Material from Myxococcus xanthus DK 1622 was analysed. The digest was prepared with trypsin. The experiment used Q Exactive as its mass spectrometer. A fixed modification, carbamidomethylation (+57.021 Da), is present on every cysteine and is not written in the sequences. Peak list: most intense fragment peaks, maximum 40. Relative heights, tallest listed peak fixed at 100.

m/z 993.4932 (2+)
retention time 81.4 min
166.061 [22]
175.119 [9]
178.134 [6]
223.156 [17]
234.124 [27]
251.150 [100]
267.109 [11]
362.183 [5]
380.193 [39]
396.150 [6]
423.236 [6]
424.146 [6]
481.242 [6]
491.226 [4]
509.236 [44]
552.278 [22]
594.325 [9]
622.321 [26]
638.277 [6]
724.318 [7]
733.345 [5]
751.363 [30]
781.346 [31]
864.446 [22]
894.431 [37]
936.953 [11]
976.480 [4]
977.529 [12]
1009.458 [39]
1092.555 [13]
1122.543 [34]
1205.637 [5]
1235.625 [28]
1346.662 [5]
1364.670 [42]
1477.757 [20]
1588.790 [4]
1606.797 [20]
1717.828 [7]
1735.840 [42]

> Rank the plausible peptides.
LHEEIELLDIGGDEFTR (0.99)

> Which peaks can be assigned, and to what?
ion	m/z
y1 +R	175.12
y3 +FT	423.24
y4 +E	552.28
y7 +GGD	781.35
y8 +I	894.43
y9 +D	1009.46
y10 +L	1122.54
y11 +L	1235.63
y12 +E	1364.67
y13 +I	1477.76
y14 +E	1606.80
y15 +E	1735.84
y16^2 +H	936.95
b2 +LH	251.15
b3 +E	380.19
b4 +E	509.24
b5 +I	622.32
b6 +E	751.36
b7 +L	864.45
b8 +L	977.53
b9 +D	1092.56
b10 +I	1205.64
y12-H2O	1346.66
y14-H2O	1588.79
y15-H2O	1717.83
b3-H2O	362.18
b4-H2O	491.23
b6-H2O	733.35
b10-H2O^2	594.33
a2	223.16
a4	481.24
HE internal	267.11
HEE internal	396.15

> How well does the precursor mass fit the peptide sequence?
-1.2 ppm, based on a calculated m/z of 993.4944.